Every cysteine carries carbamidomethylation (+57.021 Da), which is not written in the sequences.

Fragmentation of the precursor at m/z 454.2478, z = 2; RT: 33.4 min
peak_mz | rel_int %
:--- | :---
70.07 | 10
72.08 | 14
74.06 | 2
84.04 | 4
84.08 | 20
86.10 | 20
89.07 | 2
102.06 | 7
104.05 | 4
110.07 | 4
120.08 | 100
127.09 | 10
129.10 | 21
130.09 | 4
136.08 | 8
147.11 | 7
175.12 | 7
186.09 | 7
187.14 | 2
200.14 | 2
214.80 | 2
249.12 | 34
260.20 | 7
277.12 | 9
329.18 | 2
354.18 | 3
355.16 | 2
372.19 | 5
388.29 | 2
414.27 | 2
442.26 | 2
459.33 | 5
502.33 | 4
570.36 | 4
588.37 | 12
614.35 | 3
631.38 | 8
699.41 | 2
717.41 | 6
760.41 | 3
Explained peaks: y1 +K 147.11 | y2 +L 260.20 | y3 +K 388.29 | y4 +A 459.33 | y5 +E 588.37 | y6 +E 717.41 | y1-H2O 129.10 | y1-NH3 130.09 | y5-H2O 570.36 | y6-H2O 699.41 | b6-H2O(2+) 372.19 | internal AK 200.14 | internal EAK 329.18 | internal EAKL 442.26 | imm(E-H2O) 84.04 | imm(K-NH3) 84.08 | imm(L/I) 86.10 | imm(E) 102.06 | imm(F) 120.08
Suggested sequence: [Carbamyl]-FEEAKLK (confidence 0.85); alternatively none of these (confidence 0.15)
Chemical formula: C41H66N10O13 | Calculated monoisotopic mass: 906.4811 Da | Share of listed intensity explained: 62% | Bond coverage: 6 of 6 | Organism: Dreissena polymorpha | Observed mass: 906.481 Da

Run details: Taxon: Dreissena polymorpha. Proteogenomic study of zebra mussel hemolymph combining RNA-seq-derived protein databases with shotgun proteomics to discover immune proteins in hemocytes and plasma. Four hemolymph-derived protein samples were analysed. Proteins run briefly into SDS-PAGE, excised as a single band, trypsin digested; peptides analysed by LC-MS/MS on a Q Exactive HF. The peptides come from proteins digested with trypsin.